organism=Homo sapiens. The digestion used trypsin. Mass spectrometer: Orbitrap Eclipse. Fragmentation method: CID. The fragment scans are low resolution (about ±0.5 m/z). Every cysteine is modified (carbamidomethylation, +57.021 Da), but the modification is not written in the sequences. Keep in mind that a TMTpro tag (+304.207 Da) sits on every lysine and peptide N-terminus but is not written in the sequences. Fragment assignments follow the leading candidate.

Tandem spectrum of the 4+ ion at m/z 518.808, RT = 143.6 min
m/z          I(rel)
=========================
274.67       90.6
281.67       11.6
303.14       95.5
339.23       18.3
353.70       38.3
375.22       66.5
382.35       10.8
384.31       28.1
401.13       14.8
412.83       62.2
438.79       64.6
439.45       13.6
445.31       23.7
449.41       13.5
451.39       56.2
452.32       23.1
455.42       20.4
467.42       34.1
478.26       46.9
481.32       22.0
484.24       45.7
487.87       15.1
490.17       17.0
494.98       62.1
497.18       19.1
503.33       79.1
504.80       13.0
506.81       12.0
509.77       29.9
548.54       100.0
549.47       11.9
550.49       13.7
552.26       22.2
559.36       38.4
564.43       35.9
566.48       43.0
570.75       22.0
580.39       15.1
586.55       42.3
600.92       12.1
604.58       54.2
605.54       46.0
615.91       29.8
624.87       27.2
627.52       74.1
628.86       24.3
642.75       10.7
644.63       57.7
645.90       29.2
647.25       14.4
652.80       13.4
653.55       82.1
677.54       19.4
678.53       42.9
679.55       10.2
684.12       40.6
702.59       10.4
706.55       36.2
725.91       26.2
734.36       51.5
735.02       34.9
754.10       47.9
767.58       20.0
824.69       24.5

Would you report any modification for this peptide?
Nope.

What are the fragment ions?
[(451.39, "y1 +K"), (548.54, "y2 +P"), (706.55, "y4 +TG"), (559.36, "y8 2+"), (653.55, "y10 2+ +GM"), (503.33, "b2 +VV"), (604.58, "b3 +T"), (767.58, "b4 +Y"), (824.69, "b5 +G"), (627.52, "b9 2+"), (684.12, "b10 2+ +L"), (452.32, "y1 iso1"), (549.47, "y2 iso1")]

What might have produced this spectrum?
VVTYGMANLLTGPK, very high

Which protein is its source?
Synaptic vesicle membrane protein VAT-1 homolog (VAT1, Q99536), residues 282 to 295.

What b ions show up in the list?
b2, b3, b4, b5, b9 and b10.